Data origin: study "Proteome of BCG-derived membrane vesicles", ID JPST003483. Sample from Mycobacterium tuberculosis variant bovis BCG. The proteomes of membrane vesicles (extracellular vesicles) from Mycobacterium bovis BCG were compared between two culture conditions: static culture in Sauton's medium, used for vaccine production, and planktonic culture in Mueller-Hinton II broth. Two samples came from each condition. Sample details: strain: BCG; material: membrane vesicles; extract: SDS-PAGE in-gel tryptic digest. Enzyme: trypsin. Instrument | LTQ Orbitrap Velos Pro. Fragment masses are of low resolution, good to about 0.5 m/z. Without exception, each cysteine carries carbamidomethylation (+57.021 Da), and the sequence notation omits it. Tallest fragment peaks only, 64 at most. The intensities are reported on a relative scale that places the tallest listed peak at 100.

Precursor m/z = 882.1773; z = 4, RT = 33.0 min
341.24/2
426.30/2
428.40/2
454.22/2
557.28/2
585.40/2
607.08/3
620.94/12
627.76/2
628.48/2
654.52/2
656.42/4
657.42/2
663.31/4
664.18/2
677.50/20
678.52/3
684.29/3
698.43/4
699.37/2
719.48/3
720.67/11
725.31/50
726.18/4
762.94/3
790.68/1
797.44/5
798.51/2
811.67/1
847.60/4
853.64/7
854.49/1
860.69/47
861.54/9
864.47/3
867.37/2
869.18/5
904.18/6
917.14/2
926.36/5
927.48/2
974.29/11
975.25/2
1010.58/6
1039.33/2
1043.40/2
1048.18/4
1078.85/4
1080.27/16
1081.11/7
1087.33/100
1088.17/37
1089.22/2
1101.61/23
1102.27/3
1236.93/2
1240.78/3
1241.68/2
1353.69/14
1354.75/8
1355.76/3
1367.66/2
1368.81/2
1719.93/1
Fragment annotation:
* 454.22 = y7++
* 620.94 = b11++ or y10++
* 656.42 = y11++
* 663.31 = y5
* 664.18 = y5 isotope
* 677.50 = b12++
* 698.43 = b6
* 699.37 = b6 isotope
* 725.31 = y19+++
* 797.44 = b7
* 798.51 = b7 isotope
* 847.60 = b15++
* 860.69 = y15++
* 904.18 = b16++
* 926.36 = b8
* 927.48 = b8 isotope
* 974.29 = y17++
* 1087.33 = y19++
* 1101.61 = y29+++
* 1353.69 = b12
* 1354.75 = b12 isotope
* 1719.93 = y15
Sequence: SHCIAEVEKDAIPENLPPLTADFAEDK(+14.02)DVCK (25%) / SHCIAEVEKDAIPENLPPLTADFAEDKD(+14.02)VCK (25%) / SHCIAEVEKDAIPENLPPLTADFAE(+14.02)DKDVCK (25%) / SHCIAEVEKDAIPENLPPLTADFAED(+14.02)KDVCK (5%) / something else (20%)
Measured neutral mass: 3524.680 Da